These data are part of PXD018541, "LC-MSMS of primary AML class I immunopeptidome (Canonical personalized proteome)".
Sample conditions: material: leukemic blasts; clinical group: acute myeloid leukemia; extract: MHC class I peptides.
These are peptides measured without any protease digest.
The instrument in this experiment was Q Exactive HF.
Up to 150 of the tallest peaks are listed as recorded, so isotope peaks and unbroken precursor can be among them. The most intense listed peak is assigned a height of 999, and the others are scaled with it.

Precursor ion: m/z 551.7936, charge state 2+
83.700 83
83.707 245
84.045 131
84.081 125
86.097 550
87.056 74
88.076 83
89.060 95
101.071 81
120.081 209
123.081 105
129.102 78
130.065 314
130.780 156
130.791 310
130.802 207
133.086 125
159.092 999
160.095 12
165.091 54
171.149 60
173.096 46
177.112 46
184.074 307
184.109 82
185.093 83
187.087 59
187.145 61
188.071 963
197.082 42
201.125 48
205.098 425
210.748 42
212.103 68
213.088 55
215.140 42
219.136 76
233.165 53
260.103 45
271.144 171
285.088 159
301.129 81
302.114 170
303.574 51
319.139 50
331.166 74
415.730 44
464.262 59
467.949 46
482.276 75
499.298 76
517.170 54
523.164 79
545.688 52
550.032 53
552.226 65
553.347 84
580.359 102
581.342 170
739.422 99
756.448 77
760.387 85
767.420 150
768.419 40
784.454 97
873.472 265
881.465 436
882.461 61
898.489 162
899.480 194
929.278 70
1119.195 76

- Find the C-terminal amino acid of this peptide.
  W (tryptophan).

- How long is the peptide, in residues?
  The peptide has 8 residues.

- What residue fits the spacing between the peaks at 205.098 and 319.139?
  The step is 114.041; asparagine (N) has residue mass 114.043 and matches it.

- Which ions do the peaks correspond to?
  y1 +W 205.098; y2 +N 319.139; y5 +RVW 760.387; y6 +I 873.472; b4 499.298; b7 +VWN 898.489; y1-H2O 187.087; y2-H2O 301.129; y2-NH3 302.114; b2-H2O 212.103; b2-NH3 213.088; b4-NH3 482.276; b5-H2O 580.359; b5-NH3 581.342; b6-NH3 767.420; b7-NH3 881.465; a1 101.071; internal TI-CO 187.145; internal TI 215.140; immonium Q-NH3 84.045; immonium L/I 86.097; immonium N 87.056; immonium W 159.092; immonium W+i 160.095; b6-NH3+i 768.419; b7-NH3+i 882.461

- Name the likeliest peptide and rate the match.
  QTIRVWNW
Estimated probability: 99%

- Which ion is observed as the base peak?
  m/z: 159.092 | Ion: immonium W | Description: the immonium ion of tryptophan

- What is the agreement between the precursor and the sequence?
  By calculation the m/z is 551.7933, which means an error of +0.6 ppm.